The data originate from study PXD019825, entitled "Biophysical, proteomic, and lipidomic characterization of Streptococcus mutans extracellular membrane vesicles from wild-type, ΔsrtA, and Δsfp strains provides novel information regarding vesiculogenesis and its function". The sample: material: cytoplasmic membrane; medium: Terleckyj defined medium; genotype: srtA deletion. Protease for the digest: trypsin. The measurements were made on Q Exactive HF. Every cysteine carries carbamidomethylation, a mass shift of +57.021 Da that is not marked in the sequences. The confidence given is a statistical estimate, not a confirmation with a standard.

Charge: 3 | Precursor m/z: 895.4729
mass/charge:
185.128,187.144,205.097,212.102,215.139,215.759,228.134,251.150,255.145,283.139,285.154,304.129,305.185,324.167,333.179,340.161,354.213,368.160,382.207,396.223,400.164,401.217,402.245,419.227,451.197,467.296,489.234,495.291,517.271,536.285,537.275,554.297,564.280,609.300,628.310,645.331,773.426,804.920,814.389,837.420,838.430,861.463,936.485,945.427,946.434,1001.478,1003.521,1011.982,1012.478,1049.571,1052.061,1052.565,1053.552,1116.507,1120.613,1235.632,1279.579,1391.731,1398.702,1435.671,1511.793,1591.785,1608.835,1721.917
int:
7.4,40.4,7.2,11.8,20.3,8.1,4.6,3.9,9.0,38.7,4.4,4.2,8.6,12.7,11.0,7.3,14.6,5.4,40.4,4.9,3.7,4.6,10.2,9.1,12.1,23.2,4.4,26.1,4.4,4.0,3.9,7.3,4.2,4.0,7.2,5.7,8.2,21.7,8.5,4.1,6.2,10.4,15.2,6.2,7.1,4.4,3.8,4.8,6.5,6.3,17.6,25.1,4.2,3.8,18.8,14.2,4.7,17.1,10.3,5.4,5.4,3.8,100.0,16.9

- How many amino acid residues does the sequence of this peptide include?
  It has 24 residues.

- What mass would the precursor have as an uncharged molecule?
  2683.397 Da, which is the difference m/z − 1.00728 multiplied by 3.

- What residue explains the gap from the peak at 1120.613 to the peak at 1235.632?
  Observed 115.019, residue mass 115.027, matched to aspartate (D).

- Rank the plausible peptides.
  TIFGYPGGAVLPLYDAIYKQDNIR (secure, 99%)

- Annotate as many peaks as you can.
  y3 at 402.245; y4 at 517.271; y5 at 645.331; y6 at 773.426; y7 at 936.485; y8 at 1049.571; y9 at 1120.613; y10 at 1235.632; y11 at 1398.702; y12 at 1511.793; y13 at 1608.835; y13++ at 804.920; y14 at 1721.917; y14++ at 861.463; y19++ at 1052.061; b2 at 215.139; b4 at 419.227; y5-NH3 at 628.310; b4-H2O at 401.217; b5-H2O at 564.280; a2 at 187.144; AI internal at 185.128; FG internal at 205.097; PGG internal at 212.102; NI internal at 228.134; PGGA internal at 283.139; GGAV internal at 285.154; FGY internal at 368.160; PGGAV internal at 382.207; PLYD internal at 489.234; PGGAVL internal at 495.291; y19++ M+1 at 1052.565

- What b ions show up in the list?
  b2 and b4.